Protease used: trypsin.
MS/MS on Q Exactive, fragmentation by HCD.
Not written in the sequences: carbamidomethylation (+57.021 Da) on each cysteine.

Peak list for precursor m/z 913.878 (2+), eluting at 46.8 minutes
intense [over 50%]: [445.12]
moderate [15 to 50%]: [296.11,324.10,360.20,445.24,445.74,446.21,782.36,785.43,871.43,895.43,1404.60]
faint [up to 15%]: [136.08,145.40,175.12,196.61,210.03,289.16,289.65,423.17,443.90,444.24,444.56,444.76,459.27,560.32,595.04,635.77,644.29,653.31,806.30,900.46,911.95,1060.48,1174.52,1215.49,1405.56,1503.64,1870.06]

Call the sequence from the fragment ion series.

The uncharged mass of the precursor at m/z 913.878 (2+) is 1825.741 Da.

y ions read from the C-terminal end; the starting point is water plus a proton (19.018):
y1 175.12: +156.10 = R
y2 289.16: +114.04 = N
y3 360.20: +71.04 = A
y4 459.27: +99.07 = V
y5 560.32: +101.05 = T
y7 785.43: +225.11 = perhaps P + Q (order unknown)
y8 900.46: +115.03 = D
y9 1060.48: +160.02 = C(+57.02)
y10 1174.52: +114.04 = N
y(n) 1503.64: +329.12 = unidentified residues
MH+ - last y ion: 323.11 = perhaps C(+57.02) + Y (order unknown)

b series (read from the N-terminus; start 1.007, a proton):
b2 324.10: +323.09 = perhaps C(+57.02) + Y (order unknown)
b3 423.17: +99.07 = V

The complement of y 1174.52 lies 230.07 from b 423.17: a gap consistent with D + D

Together the steps give [gap 323.09]V[gap 230.07]NCD[gap 225.11]TVANR, with each open stretch written as its mass.

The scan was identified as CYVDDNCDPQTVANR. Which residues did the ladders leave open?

The gap of 323.09 is C[Carbamidomethyl]Y, calculated 323.094.
The gap of 230.07 is DD, calculated 230.054.
The gap of 225.11 is PQ, calculated 225.111.
The whole peptide comes to 1825.736 Da, against 1825.741 measured.

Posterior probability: 99%
Marked peaks: y_1 = 175.12; y_2 = 289.16; y_3 = 360.20; y_4 = 459.27; y_5 = 560.32; y_7 = 785.43; y_8 = 900.46; y_9 = 1060.48; y_10 = 1174.52; y_12 = 1404.60; y_13 = 1503.64; b_2 = 324.10; b_3 = 423.17; a_2 = 296.11; imm Y = 136.08